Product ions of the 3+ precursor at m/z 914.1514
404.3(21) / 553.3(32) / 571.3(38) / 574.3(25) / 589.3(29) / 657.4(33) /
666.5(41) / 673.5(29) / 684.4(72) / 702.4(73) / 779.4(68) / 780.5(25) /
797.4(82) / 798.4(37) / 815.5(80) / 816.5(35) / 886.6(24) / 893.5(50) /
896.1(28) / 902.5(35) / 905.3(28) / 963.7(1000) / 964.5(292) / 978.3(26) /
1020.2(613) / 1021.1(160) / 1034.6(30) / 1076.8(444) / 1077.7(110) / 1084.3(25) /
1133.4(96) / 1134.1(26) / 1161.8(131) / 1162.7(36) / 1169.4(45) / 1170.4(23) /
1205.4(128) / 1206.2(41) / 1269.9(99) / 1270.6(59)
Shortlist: {"TTESGLIIPGSASEKPSEGIIVAVGN(+0.98)GR": 0.85}
PTMs: deamidation on N26 | Matched intensity: 75% | Backbone bonds with an ion: 11 of 27 | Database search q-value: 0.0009 | Observed mass: 2739.432 Da | Residues whose order the peaks leave open: T1-E3, P9-G10, S11-I20, A23-V24, G25-R28
Peak assignments:
y20(2+) 963.7
y21(2+) 1020.2
y22(2+) 1076.8
y24(2+) 1161.8
y25(2+) 1205.4
y13 or y26(2+) 1269.9
y23(2+) 1133.4
b8-H2O 797.4
b8 815.5
b7 702.4
b7-H2O 684.4
b24(2+) 1169.4
b6-H2O 571.3
b8-H2O iso1 798.4
b8 iso1 816.5
b21(2+) 1034.6
y7 673.5
b6 589.3
b20(2+) 978.3
b22(2+) 1084.3
y6 574.3
y18(2+) 886.6
y4 404.3

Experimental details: Organisms in this study: Bathymodiolus thermophilus and Bathymodiolus azoricus. Recorded for this sample: material: gill tissue. Peptides were produced with trypsin as the protease. Expect fragment mass errors of up to 0.5 m/z.